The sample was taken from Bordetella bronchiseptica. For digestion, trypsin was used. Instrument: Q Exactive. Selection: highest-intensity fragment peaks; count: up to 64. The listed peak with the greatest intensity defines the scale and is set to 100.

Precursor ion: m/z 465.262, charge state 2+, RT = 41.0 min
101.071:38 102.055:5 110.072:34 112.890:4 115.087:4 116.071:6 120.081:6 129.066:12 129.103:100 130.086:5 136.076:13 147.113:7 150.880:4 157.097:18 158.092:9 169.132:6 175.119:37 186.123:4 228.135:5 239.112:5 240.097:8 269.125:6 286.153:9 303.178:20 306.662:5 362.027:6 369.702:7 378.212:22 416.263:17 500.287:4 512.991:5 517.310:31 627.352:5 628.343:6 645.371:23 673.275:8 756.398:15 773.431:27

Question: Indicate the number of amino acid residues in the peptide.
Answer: 8 residues in total.

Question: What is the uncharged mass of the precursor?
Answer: 928.509 Da, from (m/z − 1.00728) × 2.

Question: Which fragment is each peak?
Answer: 175.119: y1 +R; 303.178: y2 +Q; 416.263: y3 +L; 517.310: y4 +T; 645.371: y5 +Q; 773.431: y6 +Q; 157.097: b2 +GV; 627.352: b6; 158.092: y1-NH3; 286.153: y2-NH3; 500.287: y4-NH3; 628.343: y5-NH3; 756.398: y6-NH3; 378.212: y6-H2O^2; 129.103: a2; 228.135: internal VQ; 101.071: immonium Q

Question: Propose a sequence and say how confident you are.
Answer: GVQQTLQR
Confidence: confident, 99%

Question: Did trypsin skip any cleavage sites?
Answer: Missed sites: 0.

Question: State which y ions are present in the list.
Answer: y1, y2, y3, y4, y5 and y6.

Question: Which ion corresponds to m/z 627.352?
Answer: It is b6 at m/z 627.352: the first 6 residues (GVQQTL), charge 1+.

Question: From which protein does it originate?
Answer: ATP synthase subunit beta (atpD, Q7WEM9), residues 365 to 372.